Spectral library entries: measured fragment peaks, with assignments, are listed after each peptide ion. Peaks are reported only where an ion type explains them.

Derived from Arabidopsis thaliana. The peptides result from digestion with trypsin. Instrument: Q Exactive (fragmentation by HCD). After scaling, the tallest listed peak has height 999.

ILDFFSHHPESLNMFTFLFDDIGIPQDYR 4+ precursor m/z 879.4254
249.123 35 int. FT
331.150 48 y5-NH3++
338.182 486 y2
339.664 144 y5++
378.129 76 int. FDD
491.209 54 int. LFDD
581.263 70 y4
661.301 83 y5-NH3
678.319 999 y5
769.372 297 b13++
791.404 76 y6
834.901 226 b14++
848.424 517 y7
908.428 158 b15++
949.948 510 b16-H2O++
958.964 171 b16++
961.511 85 y8
997.480 124 b8
1023.482 175 b17-H2O++
1032.478 129 b17++
1076.541 92 y9
1089.018 86 b18++
1191.568 78 y10
1338.624 66 y11
Certainty: 0.99

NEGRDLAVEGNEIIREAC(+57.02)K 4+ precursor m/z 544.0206
172.072 99 int. GN
244.093 141 b2
283.103 145 b3-H2O
307.142 157 y2
572.245 303 b5
595.299 658 y10++
643.998 287 y17+++
650.815 414 y11-H2O++
659.827 999 y11++
663.323 185 y5
685.322 236 b6
709.356 413 y12++
739.333 339 b7-NH3
756.363 580 b7
776.403 254 y6
889.484 247 y7
Certainty: 0.99